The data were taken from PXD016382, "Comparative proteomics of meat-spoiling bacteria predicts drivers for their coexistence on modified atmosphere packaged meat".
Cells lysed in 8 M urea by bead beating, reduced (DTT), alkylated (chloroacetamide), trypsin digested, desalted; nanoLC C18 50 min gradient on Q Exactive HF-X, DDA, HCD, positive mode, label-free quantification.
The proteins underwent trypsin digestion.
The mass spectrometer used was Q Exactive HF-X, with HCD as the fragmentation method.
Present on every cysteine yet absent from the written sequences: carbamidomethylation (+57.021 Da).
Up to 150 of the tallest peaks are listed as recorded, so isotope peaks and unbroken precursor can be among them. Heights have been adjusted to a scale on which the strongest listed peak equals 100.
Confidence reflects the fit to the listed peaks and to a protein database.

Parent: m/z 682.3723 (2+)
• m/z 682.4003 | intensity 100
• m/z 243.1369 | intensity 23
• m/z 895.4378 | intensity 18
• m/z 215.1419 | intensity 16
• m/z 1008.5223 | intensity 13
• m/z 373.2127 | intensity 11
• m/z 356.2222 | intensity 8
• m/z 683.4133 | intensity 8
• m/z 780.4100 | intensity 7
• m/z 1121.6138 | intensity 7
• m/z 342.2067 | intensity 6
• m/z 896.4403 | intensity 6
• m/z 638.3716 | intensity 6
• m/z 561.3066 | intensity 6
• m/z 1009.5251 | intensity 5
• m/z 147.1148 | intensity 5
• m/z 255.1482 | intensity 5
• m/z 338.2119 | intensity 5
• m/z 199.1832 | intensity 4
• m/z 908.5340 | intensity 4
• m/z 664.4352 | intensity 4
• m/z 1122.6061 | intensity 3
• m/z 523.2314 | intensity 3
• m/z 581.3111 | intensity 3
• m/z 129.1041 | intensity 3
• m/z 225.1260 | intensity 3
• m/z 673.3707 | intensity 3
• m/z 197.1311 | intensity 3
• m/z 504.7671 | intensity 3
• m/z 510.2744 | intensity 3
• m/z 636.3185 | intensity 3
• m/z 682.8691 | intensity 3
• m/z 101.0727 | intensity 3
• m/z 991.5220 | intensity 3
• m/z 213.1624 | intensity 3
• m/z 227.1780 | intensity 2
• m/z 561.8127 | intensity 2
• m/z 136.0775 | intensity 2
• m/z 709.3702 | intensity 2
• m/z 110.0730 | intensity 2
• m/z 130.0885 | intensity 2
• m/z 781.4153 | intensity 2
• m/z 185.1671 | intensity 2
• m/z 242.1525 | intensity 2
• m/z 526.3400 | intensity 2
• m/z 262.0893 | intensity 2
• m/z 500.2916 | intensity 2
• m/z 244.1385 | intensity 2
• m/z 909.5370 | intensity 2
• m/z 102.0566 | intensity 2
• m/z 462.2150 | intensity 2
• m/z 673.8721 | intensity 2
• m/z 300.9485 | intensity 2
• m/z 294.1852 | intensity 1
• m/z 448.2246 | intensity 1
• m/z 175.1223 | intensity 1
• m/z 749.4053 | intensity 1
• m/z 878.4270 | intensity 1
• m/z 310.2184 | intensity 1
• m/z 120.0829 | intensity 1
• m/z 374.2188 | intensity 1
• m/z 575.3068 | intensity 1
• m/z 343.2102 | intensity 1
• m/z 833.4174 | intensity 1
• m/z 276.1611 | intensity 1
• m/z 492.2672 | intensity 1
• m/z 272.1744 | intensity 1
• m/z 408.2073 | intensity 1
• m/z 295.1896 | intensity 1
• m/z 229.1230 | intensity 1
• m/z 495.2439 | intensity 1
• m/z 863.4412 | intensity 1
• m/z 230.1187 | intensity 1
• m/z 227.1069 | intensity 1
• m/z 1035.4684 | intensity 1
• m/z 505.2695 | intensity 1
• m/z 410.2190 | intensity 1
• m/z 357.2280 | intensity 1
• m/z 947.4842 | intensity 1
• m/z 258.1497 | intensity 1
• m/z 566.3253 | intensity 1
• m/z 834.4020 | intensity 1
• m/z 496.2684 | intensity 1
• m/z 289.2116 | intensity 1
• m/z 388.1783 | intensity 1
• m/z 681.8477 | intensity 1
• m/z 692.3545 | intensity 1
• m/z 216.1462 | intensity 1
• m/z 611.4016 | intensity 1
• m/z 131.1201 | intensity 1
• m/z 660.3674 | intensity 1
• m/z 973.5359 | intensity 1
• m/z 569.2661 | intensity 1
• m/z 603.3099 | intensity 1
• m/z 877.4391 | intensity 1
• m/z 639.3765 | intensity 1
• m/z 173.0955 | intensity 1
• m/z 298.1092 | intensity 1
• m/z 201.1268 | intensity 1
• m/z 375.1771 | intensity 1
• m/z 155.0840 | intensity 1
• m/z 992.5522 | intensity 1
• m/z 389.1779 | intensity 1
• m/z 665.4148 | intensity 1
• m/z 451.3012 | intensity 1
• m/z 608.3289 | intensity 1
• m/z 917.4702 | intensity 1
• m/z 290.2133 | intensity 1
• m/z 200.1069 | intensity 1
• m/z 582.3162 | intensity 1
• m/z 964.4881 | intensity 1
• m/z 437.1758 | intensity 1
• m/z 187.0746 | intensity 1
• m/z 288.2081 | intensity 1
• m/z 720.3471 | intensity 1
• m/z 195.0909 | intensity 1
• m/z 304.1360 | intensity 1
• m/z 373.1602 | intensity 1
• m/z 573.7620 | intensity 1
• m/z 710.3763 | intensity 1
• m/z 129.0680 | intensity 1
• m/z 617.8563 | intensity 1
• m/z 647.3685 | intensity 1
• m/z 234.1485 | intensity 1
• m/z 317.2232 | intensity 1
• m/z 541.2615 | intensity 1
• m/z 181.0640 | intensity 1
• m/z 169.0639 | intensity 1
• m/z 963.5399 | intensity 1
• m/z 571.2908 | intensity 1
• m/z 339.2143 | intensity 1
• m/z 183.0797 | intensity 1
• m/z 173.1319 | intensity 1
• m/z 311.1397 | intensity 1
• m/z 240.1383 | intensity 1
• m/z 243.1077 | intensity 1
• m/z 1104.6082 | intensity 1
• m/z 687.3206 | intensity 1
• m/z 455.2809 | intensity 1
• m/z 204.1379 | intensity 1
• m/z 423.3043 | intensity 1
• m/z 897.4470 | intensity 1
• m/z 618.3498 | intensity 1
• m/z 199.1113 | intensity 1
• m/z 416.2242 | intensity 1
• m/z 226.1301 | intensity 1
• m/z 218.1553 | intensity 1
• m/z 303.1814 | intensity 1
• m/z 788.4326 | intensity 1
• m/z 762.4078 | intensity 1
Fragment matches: 101.0727 [Imm-Q], 102.0566 [a(1)], 110.0730 [Imm-H], 129.1041 [y(1)-H2O], 130.0885 [y(1)-NH3], 147.1148 [y(1)], 187.0746 [internal DA], 199.1113 [internal PE-CO], 199.1832 [internal LL-CO], 200.1069 [internal AQ], 201.1268 [internal LD-CO], 215.1419 [a(2)], 216.1462 [a(2) isotope], 225.1260 [b(2)-H2O], 226.1301 [b(2)-H2O isotope], 227.1069 [internal PE], 227.1780 [internal LL], 229.1230 [internal LD], 243.1369 [b(2)], 244.1385 [b(2) isotope], 258.1497 [y(2)-H2O], 276.1611 [y(2)], 338.2119 [b(3)-H2O], 339.2143 [b(3)-H2O isotope], 342.2067 [internal LLD], 343.2102 [internal LLD isotope], 356.2222 [b(3)], 357.2280 [b(3) isotope], 373.2127 [y(3)], 374.2188 [y(3) isotope], 408.2073 [internal AQAH], 448.2246 [y(8)++], 451.3012 [b(4)-H2O], 492.2672 [y(4)-H2O], 496.2684 [b(9)++], 504.7671 [y(9)++], 505.2695 [y(9)++ isotope], 510.2744 [y(4)], 561.3066 [y(10)++], 561.8127 [y(10)++ isotope], 566.3253 [b(5)-H2O], 581.3111 [y(5)], 582.3162 [y(5) isotope], 617.8563 [y(11)++], 673.3707 [p-H2O++], 673.8721 [p-H2O++ isotope], 709.3702 [y(6)], 710.3763 [y(6) isotope], 780.4100 [y(7)], 781.4153 [y(7) isotope], 895.4378 [y(8)], 896.4403 [y(8) isotope], 897.4470 [y(8) 2nd isotope], 963.5399 [a(9)], 991.5220 [b(9)], 1008.5223 [y(9)], 1009.5251 [y(9) isotope], 1121.6138 [y(10)]
Peptide call: ELLLDAQAHPEK (prob. 0.99)
Elemental formula: C60H98N16O20
Precursor mass error: +11.5 ppm
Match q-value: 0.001
Measured neutral mass: 1362.730 Da